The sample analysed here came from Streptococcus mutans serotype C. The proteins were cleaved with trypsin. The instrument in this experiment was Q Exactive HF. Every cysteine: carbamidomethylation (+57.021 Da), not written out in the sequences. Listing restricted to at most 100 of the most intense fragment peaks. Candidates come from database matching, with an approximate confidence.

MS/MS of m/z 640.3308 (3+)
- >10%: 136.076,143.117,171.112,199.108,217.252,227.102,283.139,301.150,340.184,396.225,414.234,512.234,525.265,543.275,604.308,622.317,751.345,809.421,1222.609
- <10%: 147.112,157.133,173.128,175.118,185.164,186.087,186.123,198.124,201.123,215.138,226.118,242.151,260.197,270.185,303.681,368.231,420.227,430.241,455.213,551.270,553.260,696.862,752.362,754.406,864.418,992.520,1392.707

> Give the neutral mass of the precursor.
The m/z less the proton mass (1.00728), all multiplied by 3, is 1917.971 Da.

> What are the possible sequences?
#1 GLMPQGITEKIEAMCLK | 0.99

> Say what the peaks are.
  143.12 a2
  147.11 y1
  171.11 b2
  260.20 y2
  283.14 int. PQG
  396.23 int. PQGI
  420.23 y3
  551.27 y4
  696.86 y12++
  751.35 y6
  809.42 y14++
  864.42 y7
  992.52 y8
  1222.61 y10
  1392.71 y12

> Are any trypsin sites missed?
1, on the C-terminal side of K10.

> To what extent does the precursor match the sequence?
With a calculated m/z of 640.3315, the error comes to -1.1 ppm.

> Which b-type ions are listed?
b2.